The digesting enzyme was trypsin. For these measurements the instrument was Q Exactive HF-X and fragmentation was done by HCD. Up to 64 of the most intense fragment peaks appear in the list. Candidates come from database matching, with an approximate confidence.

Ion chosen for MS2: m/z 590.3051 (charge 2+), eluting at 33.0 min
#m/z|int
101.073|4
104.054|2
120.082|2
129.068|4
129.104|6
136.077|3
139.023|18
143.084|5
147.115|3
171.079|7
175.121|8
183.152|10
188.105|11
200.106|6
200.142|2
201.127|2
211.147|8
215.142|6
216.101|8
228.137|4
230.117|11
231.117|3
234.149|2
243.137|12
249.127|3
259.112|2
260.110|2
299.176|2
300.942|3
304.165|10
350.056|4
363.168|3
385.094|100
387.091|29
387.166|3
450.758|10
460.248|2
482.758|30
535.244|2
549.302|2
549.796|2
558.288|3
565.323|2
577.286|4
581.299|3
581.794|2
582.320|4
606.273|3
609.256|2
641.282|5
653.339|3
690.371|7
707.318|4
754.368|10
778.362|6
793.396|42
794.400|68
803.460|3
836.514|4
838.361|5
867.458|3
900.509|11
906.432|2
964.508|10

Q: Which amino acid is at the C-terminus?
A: R (arginine).

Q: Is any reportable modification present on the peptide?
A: The answer is yes: oxidation on M6 and oxidation on M7.

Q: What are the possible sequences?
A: NTPIIM(+15.99)M(+15.99)TAR (confident)

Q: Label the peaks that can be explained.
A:
m/z 104.054: M immonium
m/z 175.121: y1
m/z 188.105: a2
m/z 216.101: b2
m/z 450.758: y8-64^2
m/z 482.758: y8^2
m/z 577.286: y5-64
m/z 581.299: precursor-18^2
m/z 581.794: precursor-17^2
m/z 641.282: y5
m/z 690.371: y6-64
m/z 754.368: y6
m/z 803.460: y7-64
m/z 867.458: y7
m/z 900.509: y8-64
m/z 964.508: y8